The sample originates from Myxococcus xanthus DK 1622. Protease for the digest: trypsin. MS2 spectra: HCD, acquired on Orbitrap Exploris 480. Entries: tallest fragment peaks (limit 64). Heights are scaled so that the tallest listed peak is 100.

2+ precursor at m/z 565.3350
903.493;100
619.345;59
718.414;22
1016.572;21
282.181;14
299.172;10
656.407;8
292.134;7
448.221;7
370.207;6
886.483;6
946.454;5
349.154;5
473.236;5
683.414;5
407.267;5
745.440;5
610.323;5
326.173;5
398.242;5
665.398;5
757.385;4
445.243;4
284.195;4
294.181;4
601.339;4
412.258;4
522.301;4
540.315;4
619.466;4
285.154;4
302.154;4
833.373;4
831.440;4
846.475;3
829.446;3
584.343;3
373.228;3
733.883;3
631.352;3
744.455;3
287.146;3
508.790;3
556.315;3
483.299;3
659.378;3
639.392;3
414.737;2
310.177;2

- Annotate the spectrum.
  [(903.493, "y8+"), (619.345, "y5+"), (718.414, "y6+"), (1016.572, "y9+"), (299.172, "LGQ internal"), (886.483, "y8-NH3+"), (473.236, "PDLF internal"), (407.267, "y3+"), (326.173, "PDL internal"), (398.242, "LGQV internal"), (284.195, "b3+"), (294.181, "y2+"), (601.339, "y5-H2O+"), (412.258, "b4+"), (522.301, "y4+"), (285.154, "GQV internal"), (846.475, "y7+"), (829.446, "y7-NH3+"), (508.790, "y9++"), (414.737, "y7-H2O++"), (310.177, "y5++")]

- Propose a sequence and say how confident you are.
  ILGQVPDLFK (confidence 0.99)